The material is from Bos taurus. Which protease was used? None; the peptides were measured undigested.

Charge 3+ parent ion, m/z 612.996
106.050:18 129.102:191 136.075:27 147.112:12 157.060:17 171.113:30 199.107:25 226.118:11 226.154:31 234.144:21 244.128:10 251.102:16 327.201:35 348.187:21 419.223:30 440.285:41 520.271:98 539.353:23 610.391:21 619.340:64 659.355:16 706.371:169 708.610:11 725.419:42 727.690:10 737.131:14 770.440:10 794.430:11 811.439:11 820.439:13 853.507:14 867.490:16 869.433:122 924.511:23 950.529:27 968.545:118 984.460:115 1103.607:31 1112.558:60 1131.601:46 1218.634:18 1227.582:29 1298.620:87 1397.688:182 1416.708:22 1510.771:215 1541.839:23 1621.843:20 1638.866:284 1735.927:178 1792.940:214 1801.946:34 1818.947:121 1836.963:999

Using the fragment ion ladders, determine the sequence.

The 3+ precursor at m/z 612.996 corresponds to a neutral mass of 1835.966 Da.

From the C-terminus, the y series, with water plus one proton (19.018) as its origin:
y1 147.112: +128.094 = K
y2 234.144: +87.032 = S
y3 348.187: +114.043 = N
y4 419.223: +71.036 = A
y5 520.271: +101.048 = T
y6 619.340: +99.069 = V
y7 706.371: +87.031 = S
y8 869.433: +163.062 = Y
y9 984.460: +115.027 = D
y10 1112.558: +128.098 = K
y11 1227.582: +115.024 = D
y12 1298.620: +71.038 = A
y13 1397.688: +99.068 = V
y14 1510.771: +113.083 = L/I
y15 1638.866: +128.095 = K
y16 1735.927: +97.061 = P
Whole peptide (MH+) minus the last y ion: 101.05 = T

b ions, from the N-terminus, starting at a proton (1.007):
b2 199.107: +198.100 = tentatively P + T, order unknown
b3 327.201: +128.094 = K
b4 440.285: +113.084 = L/I
b5 539.353: +99.068 = V
b6 610.391: +71.038 = A
b7 725.419: +115.028 = D
b8 853.507: +128.088 = K
b9 968.545: +115.038 = D
b10 1131.601: +163.056 = Y
b11 1218.634: +87.033 = S

The peptide that matches is TPKIVADKDYSVTANSK, with a calculated mass of 1835.963 Da. Caveat: nothing in these steps tells L from I.

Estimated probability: 99%
Peak identities:
129.102  y1-H2O
136.075  Y immonium
147.112  y1
171.113  a2
199.107  b2
226.154  int. PK
234.144  y2
244.128  int. DK
251.102  int. YS
327.201  b3
348.187  y3
419.223  y4
440.285  b4
520.271  y5
539.353  b5
610.391  b6
619.340  y6
659.355  b12²⁺
706.371  y7
725.419  b7
853.507  b8
869.433  y8
950.529  b9-H2O
968.545  b9
984.460  y9
1103.607  a10
1112.558  y10
1131.601  b10
1218.634  b11
1227.582  y11
1298.620  y12
1397.688  y13
1510.771  y14
1621.843  y15-NH3
1638.866  y15
1735.927  y16
1836.963  parent